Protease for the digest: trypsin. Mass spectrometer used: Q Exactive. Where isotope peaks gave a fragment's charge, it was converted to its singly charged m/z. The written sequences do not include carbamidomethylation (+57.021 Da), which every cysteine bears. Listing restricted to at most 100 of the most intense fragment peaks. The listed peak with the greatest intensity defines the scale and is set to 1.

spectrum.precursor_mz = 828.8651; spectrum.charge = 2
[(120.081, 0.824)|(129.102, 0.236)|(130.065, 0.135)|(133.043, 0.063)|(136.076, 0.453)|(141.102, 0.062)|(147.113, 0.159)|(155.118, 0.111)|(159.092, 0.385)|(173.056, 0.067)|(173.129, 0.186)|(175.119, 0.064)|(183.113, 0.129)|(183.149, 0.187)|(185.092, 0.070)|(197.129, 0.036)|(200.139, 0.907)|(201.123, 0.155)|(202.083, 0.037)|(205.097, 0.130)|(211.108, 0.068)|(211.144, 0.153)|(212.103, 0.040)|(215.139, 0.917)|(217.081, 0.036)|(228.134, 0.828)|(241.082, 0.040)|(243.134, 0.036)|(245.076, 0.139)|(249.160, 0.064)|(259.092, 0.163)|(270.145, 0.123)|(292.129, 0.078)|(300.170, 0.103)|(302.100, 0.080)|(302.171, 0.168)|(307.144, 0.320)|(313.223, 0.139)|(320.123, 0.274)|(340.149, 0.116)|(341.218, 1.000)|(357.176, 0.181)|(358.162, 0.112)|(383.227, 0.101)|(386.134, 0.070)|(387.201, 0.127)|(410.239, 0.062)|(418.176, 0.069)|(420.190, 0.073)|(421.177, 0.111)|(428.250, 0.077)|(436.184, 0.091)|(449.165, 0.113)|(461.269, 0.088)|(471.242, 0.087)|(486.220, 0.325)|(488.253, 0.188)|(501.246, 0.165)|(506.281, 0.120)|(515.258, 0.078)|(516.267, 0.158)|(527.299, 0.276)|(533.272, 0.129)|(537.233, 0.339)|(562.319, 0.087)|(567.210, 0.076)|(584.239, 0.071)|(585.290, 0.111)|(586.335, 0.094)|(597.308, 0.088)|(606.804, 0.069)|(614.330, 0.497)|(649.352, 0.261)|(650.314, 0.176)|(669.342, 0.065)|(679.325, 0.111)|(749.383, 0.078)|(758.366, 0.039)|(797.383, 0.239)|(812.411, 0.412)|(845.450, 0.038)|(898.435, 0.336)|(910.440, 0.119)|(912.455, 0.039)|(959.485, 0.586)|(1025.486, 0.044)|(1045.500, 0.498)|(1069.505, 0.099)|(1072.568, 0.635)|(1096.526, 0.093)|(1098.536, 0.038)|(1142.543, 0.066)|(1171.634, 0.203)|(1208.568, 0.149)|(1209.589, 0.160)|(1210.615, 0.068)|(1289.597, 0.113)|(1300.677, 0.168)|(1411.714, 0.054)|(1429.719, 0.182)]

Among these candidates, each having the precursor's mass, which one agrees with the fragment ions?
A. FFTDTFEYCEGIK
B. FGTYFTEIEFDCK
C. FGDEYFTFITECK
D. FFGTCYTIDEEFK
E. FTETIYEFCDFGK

FGDEYFTFITECK, option C.

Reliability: confident
Ion assignments: imm. F 120.081 | y1-H2O 129.102 | imm. C(cam) 133.043 | imm. Y 136.076 | y1 147.113 | b2 205.097 | a3 292.129 | int(GDE) 302.100 | y2 307.144 | b3 320.123 | y3-H2O 418.176 | y3 436.184 | b4 449.165 | y4 537.233 | y5 650.314 | y6 797.383 | y7 898.435 | y8 1045.500 | y9 1208.568